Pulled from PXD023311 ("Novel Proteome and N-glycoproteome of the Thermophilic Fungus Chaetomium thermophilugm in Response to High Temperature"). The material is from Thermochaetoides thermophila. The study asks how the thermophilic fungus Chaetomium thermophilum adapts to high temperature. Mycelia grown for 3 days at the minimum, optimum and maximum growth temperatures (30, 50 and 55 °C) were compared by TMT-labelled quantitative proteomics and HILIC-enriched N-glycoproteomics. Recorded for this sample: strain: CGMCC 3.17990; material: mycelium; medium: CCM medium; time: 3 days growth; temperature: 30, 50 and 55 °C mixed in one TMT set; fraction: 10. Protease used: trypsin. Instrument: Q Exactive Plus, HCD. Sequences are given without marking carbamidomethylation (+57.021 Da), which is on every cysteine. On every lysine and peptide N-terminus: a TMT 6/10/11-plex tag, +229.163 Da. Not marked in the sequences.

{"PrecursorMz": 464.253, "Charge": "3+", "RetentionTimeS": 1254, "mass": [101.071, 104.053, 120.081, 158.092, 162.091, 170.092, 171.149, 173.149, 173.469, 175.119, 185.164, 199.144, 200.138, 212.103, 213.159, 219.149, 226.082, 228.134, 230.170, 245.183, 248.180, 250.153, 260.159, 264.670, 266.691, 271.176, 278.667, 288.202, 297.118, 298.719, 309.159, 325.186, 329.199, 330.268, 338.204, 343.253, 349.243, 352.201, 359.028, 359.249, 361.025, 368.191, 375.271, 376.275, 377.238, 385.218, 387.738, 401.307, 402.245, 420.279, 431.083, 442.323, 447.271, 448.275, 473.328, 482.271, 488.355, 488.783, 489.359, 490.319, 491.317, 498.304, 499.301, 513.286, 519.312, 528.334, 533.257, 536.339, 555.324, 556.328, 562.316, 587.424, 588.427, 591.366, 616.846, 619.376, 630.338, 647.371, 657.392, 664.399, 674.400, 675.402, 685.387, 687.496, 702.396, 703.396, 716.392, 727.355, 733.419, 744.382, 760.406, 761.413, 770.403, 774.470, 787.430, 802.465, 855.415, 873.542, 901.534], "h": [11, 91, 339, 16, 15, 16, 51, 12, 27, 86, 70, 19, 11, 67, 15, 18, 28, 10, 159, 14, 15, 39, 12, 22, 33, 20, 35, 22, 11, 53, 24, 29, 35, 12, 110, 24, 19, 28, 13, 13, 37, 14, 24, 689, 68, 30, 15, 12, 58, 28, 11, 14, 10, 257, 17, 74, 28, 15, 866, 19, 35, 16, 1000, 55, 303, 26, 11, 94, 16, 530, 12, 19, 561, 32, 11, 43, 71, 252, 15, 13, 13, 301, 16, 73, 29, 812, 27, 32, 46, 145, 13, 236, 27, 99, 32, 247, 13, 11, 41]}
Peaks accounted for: Q immonium 101.071; M immonium 104.053; F immonium 120.081; y1-NH3 158.092; y1 175.119; tag ion 230.170; y4^2+ 250.153; y2-NH3 271.176; y2 288.202; int(PNL) 325.186; a1 349.243; b1 377.238; y3-NH3 385.218; y3 402.245; a2 420.279; b2 448.275; y4-NH3 482.271; a3 491.317; y4 499.301; b3 519.312; a4 619.376; y5 630.338; b4 647.371; y6-NH3 727.355; a5 733.419; y6 744.382; b5 761.413; y7-NH3 855.415
Leading candidate: FAAQNMPNLR [0.99]
Modified residues: only the fixed ones; Molecular formula: C58[13C]4H100N17[15N]O16S; Calculated mass: 1389.7390 Da; Source protein: D-isomer specific 2-hydroxyacid dehydrogenase NAD-binding domain-containing protein (CTHT_0064520, G0SEP8); Protein positions: 56-65; Measured neutral mass: 1389.737 Da